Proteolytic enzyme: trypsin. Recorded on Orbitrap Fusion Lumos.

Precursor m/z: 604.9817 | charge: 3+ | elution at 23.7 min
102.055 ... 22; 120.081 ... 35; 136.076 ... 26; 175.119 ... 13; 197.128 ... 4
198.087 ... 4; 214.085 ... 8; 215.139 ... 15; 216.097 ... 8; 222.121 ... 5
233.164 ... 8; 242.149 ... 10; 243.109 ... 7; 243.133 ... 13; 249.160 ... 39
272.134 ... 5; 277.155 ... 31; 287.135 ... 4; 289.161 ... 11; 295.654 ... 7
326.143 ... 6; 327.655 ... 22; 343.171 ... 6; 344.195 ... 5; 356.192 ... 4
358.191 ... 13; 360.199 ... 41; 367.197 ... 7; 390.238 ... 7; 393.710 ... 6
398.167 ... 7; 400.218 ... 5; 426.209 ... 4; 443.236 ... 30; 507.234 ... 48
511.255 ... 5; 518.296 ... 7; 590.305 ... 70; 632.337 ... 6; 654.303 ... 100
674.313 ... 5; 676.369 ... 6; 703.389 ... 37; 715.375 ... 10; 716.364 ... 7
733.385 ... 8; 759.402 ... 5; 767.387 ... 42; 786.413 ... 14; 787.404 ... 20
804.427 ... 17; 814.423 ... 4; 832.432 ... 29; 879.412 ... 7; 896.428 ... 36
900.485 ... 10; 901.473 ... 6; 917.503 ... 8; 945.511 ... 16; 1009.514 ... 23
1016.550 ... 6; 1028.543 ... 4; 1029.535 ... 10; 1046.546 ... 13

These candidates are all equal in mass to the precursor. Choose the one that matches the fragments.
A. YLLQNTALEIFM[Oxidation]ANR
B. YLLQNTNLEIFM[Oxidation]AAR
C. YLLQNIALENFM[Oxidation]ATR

Selected: A, YLLQNTALEIFM[Oxidation]ANR. Matched b and y ions by option: 17 for A, 6 for B and 5 for C.

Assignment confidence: very high
Assignments: 175.119 y1; 289.161 y2; 360.199 y3; 507.234 y4; 654.303 y5; 327.655 y5++; 767.387 y6; 896.428 y7; 1009.514 y8; 277.155 b2; 390.238 b3; 518.296 b4; 632.337 b5; 733.385 b6; 804.427 b7; 917.503 b8; 1046.546 b9; 272.134 y2-NH3; 343.171 y3-NH3; 443.236 y4-CH4SO; 590.305 y5-CH4SO; 295.654 y5-CH4SO++; 703.389 y6-CH4SO; 832.432 y7-CH4SO; 945.511 y8-CH4SO; 1016.550 y9-CH4SO; 715.375 b6-H2O; 716.364 b6-NH3; 786.413 b7-H2O; 787.404 b7-NH3; 900.485 b8-NH3; 1028.543 b9-H2O; 249.160 a2; 198.087 internal NT-H2O; 215.139 internal LE-CO; 216.097 internal NT; 242.149 internal LQ; 243.109 internal QN; 243.133 internal LE; 287.135 internal NTA; 356.192 internal LQN; 400.218 internal NTAL; 102.055 imm(E); 120.081 imm(F); 136.076 imm(Y)